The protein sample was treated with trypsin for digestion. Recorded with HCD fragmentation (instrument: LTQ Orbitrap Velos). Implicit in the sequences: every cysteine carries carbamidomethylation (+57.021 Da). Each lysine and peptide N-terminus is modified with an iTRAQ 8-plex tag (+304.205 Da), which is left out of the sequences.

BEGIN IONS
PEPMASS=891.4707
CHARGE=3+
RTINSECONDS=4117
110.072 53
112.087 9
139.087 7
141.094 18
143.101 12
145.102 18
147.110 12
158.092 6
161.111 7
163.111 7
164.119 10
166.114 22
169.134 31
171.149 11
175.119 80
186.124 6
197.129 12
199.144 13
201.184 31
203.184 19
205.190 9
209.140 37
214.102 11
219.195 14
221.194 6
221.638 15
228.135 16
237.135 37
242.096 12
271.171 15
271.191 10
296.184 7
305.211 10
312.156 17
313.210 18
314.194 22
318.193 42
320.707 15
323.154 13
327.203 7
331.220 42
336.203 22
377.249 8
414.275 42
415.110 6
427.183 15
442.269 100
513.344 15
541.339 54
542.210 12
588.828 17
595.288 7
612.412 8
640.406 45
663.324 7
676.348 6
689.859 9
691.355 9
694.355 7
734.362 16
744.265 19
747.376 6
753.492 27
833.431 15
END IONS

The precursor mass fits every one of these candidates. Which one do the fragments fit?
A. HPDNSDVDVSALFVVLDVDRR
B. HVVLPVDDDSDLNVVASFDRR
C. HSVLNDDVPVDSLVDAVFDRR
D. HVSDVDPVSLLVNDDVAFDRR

B, that is, HVVLPVDDDSDLNVVASFDRR.

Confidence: almost certain
Identified fragments: 442.269 b1 | 175.119 y1 | 541.339 b2 | 110.072 imm(H) | 640.406 b3 | 331.220 y2 | 414.275 a1 | 169.134 internal PV-CO | 753.492 b4 | 166.114 y2++ | 314.194 y2-NH3 | 313.210 y2-H2O | 312.156 internal PVD | 588.828 y10++ | 228.135 internal LN | 734.362 y6-NH3 | 271.171 b2++ | 833.431 y7-NH3 | 221.638 b1++ | 427.183 internal PVDD | 513.344 a2 | 320.707 b3++ | 199.144 internal VV | 197.129 internal PV | 542.210 internal PVDDD | 171.149 internal VV-CO | 305.211 cleaved tag | 691.355 b10++ | 689.859 y12++ | 112.087 imm(R-NH3) | 377.249 b4++ | 612.412 a3 | 327.203 internal LNV | 663.324 y5-NH3 | 747.376 y13++ | 158.092 y1-NH3